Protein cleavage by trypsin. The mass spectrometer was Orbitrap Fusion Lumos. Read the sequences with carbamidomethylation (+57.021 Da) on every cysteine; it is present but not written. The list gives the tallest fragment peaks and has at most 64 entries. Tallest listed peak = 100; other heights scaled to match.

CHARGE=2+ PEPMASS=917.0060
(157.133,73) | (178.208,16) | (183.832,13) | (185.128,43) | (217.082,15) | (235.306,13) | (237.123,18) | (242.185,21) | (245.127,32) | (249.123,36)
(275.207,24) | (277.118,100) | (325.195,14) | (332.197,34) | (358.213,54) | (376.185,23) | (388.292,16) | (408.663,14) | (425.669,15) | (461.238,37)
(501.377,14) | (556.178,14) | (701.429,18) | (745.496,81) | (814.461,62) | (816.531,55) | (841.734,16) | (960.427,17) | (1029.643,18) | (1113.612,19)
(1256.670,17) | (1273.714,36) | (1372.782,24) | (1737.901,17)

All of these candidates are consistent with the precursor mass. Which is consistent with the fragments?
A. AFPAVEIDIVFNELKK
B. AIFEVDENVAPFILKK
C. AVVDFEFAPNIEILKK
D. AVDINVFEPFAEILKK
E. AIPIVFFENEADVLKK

B, peptide AIFEVDENVAPFILKK. Count of matched b and y ions: 2 for A, 11 for B, 3 for C, 3 for D and 3 for E.

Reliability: 0.99
Annotated peaks: internal FE 277.118 | y(6)+ 745.496 | a(2)+ 157.133 | y(7)+ 816.531 | internal PFI 358.213 | b(2)+ 185.128 | b(4)+ 461.238 | internal FE-CO 249.123 | y(11)+ 1273.714 | b(3)+ 332.197 | internal PF 245.127 | y(12)+ 1372.782 | y(2)+ 275.207 | internal FEV 376.185 | internal LK 242.185 | y(9)+ 1029.643 | y(3)+ 388.292 | y(4)+ 501.377